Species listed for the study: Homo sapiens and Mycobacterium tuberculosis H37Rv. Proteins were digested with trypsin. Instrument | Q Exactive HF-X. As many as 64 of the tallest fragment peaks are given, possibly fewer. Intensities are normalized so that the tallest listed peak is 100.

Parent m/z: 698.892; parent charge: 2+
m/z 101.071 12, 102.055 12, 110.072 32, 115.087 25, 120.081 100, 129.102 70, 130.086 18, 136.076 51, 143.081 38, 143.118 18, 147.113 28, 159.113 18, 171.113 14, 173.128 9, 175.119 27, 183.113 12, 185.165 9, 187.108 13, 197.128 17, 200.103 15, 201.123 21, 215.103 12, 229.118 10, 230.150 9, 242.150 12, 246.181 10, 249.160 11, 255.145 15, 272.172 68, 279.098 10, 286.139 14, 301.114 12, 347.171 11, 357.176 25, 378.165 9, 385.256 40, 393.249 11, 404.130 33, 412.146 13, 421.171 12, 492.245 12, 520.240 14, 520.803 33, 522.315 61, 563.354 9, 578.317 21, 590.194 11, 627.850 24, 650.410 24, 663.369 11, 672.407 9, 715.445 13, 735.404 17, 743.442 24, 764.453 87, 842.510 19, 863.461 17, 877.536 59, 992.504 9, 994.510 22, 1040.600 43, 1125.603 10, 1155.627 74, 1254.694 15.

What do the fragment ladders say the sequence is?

The uncharged mass of the precursor at m/z 698.892 (2+) is 1395.769 Da.

Take water plus a proton (19.018) as the start and read the y series from the C-terminus:
y1 175.119: +156.101 = R
y2 272.172: +97.053 = P
y3 385.256: +113.084 = L/I
y4 522.315: +137.059 = H
y5 650.410: +128.095 = K
y6 764.453: +114.043 = N
y7 877.536: +113.083 = L/I
y8 1040.600: +163.064 = Y
y9 1155.627: +115.027 = D
y10 1254.694: +99.067 = V
Delta mass, final y ion to intact peptide (MH+): 142.08 = a gap consistent with A + A

b ions: N-terminus first, starting mass one proton (1.007):
b2 143.081: +142.074 = a gap consistent with A + A
b3 242.150: +99.069 = V
b4 357.176: +115.026 = D
b5 520.240: +163.064 = Y
b? 1125.603: +605.363 = a gap that this step does not resolve
Step from the final b ion to the whole peptide (MH+ - H2O): 253.16 = a gap consistent with P + R

These steps get as far as <142.074>VDYLNKHLPR, leaving the gaps open. Any L could be I.

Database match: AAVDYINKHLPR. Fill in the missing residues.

142.074: AA, 142.074 by calculation
Calculated mass 1395.762 Da; observed 1395.769 Da.

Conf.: 99%
Peak identities:
m/z 110.072: imm(H)
m/z 115.087: a2
m/z 136.076: imm(Y)
m/z 143.081: b2
m/z 143.118: int AV-CO
m/z 171.113: int AV
m/z 175.119: y1
m/z 187.108: int VD-CO
m/z 215.103: int VD
m/z 242.150: b3
m/z 255.145: y2-NH3
m/z 272.172: y2
m/z 279.098: int DY
m/z 286.139: int AVD
m/z 357.176: b4
m/z 378.165: int VDY
m/z 385.256: y3
m/z 492.245: a5
m/z 520.240: b5
m/z 520.803: y8 2+
m/z 522.315: y4
m/z 578.317: y9 2+
m/z 627.850: y10 2+
m/z 650.410: y5
m/z 663.369: y11 2+
m/z 764.453: y6
m/z 877.536: y7
m/z 994.510: b9-H2O
m/z 1040.600: y8
m/z 1125.603: b10
m/z 1155.627: y9
m/z 1254.694: y10